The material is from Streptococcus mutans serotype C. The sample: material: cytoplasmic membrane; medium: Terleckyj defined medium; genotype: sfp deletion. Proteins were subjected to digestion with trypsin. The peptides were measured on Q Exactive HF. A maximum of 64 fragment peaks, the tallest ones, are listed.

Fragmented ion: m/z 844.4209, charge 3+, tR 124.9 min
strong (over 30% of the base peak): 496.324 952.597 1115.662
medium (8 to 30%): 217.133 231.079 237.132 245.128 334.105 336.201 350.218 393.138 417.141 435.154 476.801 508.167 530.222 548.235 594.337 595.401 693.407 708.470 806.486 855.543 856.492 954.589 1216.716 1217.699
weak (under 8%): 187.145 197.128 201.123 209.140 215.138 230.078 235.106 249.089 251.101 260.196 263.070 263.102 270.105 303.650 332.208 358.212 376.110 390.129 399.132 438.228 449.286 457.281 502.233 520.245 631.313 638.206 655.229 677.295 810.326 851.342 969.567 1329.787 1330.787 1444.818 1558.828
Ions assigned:
  187.145 int. TL-CO
  197.128 int. TL-H2O
  209.140 int. VH-CO
  215.138 int. TL
  217.133 int. PF-CO
  230.078 int. ND
  231.079 int. M[Oxidation]T-H2O
  235.106 int. FD-CO
  237.132 int. VH
  245.128 int. PF
  249.089 int. M[Oxidation]T
  260.196 y2
  263.070 int. DM[Oxidation]
  263.102 int. FD
  270.105 b3-CH4SO
  334.105 b3
  336.201 int. VHV
  350.218 int. IVH
  358.212 int. PFI
  393.138 int. DYN
  417.141 b4-H2O
  435.154 b4
  449.286 int. IVHV
  457.281 int. PFIV
  476.801 y8^2
  496.324 y4
  508.167 int. DYND
  520.245 a5
  530.222 b5-H2O
  548.235 b5
  594.337 int. PFIVH
  677.295 b6-H2O
  693.407 int. PFIVHV
  708.470 y6
  810.326 b7
  855.543 y7
  952.597 y8
  1115.662 y9
  1216.716 y10
  1329.787 y11
  1330.787 y11 iso1
  1444.818 y12
Ranked matches:
1. ADM[Oxidation]TLFDYNDLTYPFIVHVIK - 99%
Formula: C119H175N25O34S; Share of listed intensity explained: 80%; Bond coverage: 13 of 20; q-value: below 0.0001; Taxon: Streptococcus mutans; Neutral mass: 2530.241 Da; Residues whose order the peaks leave open: A1-M3, F6-D7, Y8-N9, I16-V17, H18-V19, I20-K21